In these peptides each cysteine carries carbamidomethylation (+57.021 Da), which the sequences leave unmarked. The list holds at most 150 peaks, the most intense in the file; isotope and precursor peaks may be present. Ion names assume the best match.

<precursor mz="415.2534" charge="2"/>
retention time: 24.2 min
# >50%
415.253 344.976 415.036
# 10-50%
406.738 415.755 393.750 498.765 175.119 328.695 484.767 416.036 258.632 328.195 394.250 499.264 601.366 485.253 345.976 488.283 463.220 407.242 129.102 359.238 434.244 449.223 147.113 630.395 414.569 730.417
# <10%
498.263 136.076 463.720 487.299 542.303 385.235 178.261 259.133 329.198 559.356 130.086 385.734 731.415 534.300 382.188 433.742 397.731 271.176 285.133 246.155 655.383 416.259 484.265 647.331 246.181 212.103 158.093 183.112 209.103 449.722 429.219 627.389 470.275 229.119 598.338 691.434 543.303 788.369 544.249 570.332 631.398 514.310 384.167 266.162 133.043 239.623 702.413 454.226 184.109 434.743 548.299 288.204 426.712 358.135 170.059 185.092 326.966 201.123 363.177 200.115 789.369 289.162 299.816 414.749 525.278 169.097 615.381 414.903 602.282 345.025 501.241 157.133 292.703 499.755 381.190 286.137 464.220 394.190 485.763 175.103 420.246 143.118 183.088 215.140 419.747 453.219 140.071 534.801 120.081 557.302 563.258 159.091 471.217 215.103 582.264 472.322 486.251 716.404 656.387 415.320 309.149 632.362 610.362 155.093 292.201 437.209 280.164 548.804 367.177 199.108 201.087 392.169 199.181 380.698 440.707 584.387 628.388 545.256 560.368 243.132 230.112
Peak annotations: 175.12 (y1 +R) | 288.20 (y2 +L) | 472.32 (y4 +AI) | 559.36 (y5 +S) | 630.40 (y6 +A) | 200.12 (b1 +(+43.01)-R) | 429.22 (b4 +ASA) | 542.30 (b5 +I) | 655.38 (b6 +L) | 328.20 (b6 2+) | 158.09 (y1-NH3) | 271.18 (y2-NH3) | 525.28 (b5-NH3) | 514.31 (a5) | 627.39 (a6) | 406.74 (precursor-NH3 2+) | 415.25 (precursor 2+) | 407.24 (precursor-NH3 2+ isotope) | 415.76 (precursor 2+ isotope) | 416.26 (precursor 2+ 2nd isotope) | 543.30 (b5 isotope) | 628.39 (a6 isotope) | 631.40 (y6 isotope) | 656.39 (b6 isotope)
Likeliest peptide: (+43.01)-RASAILR (prob. 0.70)
Observed mass: 828.492 Da

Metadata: The sample material stems from Mus musculus. Conditions of this sample: material: testis; time: adult; extract: 80S ribosome (monosome) proteins. For digestion, trypsin was used. Mass spectrometer Orbitrap Fusion Lumos, fragmentation HCD.